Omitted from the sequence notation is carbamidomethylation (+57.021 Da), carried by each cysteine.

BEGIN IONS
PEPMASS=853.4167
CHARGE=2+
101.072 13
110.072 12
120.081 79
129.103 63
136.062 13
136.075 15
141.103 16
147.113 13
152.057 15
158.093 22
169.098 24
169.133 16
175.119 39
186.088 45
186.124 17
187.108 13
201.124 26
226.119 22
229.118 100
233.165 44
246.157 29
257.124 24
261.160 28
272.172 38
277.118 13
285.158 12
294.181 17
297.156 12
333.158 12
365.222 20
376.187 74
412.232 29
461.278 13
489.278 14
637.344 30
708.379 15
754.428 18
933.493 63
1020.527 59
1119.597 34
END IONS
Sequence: VEFIVSPQAPQPAS[+79.9663]R
Conf.: high, 99%
Elemental formula: C73H117N20O25P
Calculated monoisotopic mass: 1704.8236 Da
Bonds covered: 4 of 14
Order not fixed by the main ion series: V1-E2, V5-S14
Peak annotations: 101.072 = immonium Q, 120.081 = immonium F, 141.103 = internal AP-CO, 158.093 = y1-NH3, 169.098 = internal AP, 175.119 = y1, 187.108 = internal VS, 201.124 = a2, 226.119 = internal PQ, 229.118 = b2, 233.165 = internal FI-CO, 261.160 = internal FI, 277.118 = internal EF, 297.156 = internal PQA, 376.187 = b3, 412.232 = y4-H3PO4, 461.278 = a4, 489.278 = b4, 637.344 = y6-H3PO4, 708.379 = y7-H3PO4, 754.428 = b7-H2O, 933.493 = y9-H3PO4, 1020.527 = y10-H3PO4, 1119.597 = y11-H3PO4

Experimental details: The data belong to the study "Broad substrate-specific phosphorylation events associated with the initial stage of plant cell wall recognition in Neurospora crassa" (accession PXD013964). The sample was taken from Neurospora crassa. The sample: strain: FGSC 2489; genotype: wild type; medium: Vogel's salts, pre-grown on 2% sucrose; treatment: cellobiose; dose: 0.5%; time: 2 minute; extract: IMAC phosphopeptide enrichment. Data acquired on Q Exactive.